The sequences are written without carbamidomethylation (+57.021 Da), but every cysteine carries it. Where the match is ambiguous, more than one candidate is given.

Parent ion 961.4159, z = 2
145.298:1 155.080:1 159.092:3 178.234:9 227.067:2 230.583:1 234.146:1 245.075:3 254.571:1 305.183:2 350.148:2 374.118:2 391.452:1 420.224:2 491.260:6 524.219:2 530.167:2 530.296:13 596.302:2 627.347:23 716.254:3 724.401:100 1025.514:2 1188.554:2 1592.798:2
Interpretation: EDESSWYWDPPPQASK
Match confidence: high
Modifications: none | Elemental formula: C87H116N20O30 | Theoretical neutral mass: 1920.8166 Da | Share of listed intensity explained: 89% | Bonds covered: 10 of 15 | From protein: Thyroid receptor-interacting protein 11-like isoform X1 (LOC113505488, A0A7E5WV30) | Protein positions: 85-100 | Taxon: Trichoplusia ni | Order not shown by the fragments: E1-D2, S4-W6, P12-Q13, S15-K16
Marked peaks:
mz,ion
159.092,W immonium
227.067,b2-H2O
234.146,y2
245.075,b2
305.183,y3
374.118,b3
420.224,y8++
491.260,int. PPPQA
524.219,int. SSWY
530.167,b5-H2O
530.296,y5
627.347,y6
716.254,b6-H2O
724.401,y7
1025.514,y9
1188.554,y10

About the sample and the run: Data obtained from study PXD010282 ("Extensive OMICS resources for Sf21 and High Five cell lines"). Species in the dataset: Spodoptera frugiperda and Trichoplusia ni. The proteins underwent trypsin digestion. Multiply charged fragments may be listed at their singly charged m/z, since the data were charge-deconvoluted.